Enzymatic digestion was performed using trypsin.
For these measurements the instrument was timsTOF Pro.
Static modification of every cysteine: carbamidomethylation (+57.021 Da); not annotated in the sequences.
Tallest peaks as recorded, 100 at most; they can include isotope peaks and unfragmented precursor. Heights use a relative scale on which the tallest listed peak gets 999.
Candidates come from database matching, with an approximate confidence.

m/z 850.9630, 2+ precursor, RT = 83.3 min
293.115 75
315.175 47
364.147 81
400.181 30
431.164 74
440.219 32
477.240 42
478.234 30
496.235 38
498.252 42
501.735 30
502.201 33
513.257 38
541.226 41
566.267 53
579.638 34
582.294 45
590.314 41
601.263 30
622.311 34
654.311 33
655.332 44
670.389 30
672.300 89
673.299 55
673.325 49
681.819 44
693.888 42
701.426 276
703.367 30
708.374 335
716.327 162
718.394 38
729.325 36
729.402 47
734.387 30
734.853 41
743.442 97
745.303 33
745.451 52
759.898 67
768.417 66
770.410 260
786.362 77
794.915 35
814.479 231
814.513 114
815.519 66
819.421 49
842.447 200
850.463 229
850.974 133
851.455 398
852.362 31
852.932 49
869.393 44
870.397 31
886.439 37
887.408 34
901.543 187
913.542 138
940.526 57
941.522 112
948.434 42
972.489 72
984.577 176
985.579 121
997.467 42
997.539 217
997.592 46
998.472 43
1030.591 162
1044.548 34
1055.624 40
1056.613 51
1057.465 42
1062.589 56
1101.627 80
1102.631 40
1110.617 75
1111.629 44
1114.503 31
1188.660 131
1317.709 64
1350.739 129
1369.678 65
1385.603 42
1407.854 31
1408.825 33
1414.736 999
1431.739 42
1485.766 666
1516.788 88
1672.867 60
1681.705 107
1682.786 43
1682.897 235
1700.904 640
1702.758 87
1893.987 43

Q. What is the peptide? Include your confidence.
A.
- VGINESAESIAQLLTR: 99%

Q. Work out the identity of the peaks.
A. 496.235 b5-NH3, 513.257 b5, 582.294 b6-H2O, 654.311 b7-NH3, 701.426 y6, 814.513 y7, 815.519 y7 13C, 842.447 parent-NH3²⁺, 869.393 b9-H2O, 870.397 b9-H2O 13C, 887.408 b9, 901.543 y8, 1030.591 y9, 1101.627 y10, 1102.631 y10 13C, 1188.660 y11, 1317.709 y12, 1414.736 y13-NH3, 1431.739 y13, 1700.904 parent
Apparently also in the isolation window: ITAPDM[Oxidation]AAVAGAANVAIK (2+), giving 498.252 b5, 716.327 b7, 743.442 y8, 814.479 y9, 913.542 y10, 984.577 y11, 1055.624 y12, 1369.678 b15, 1485.766 y16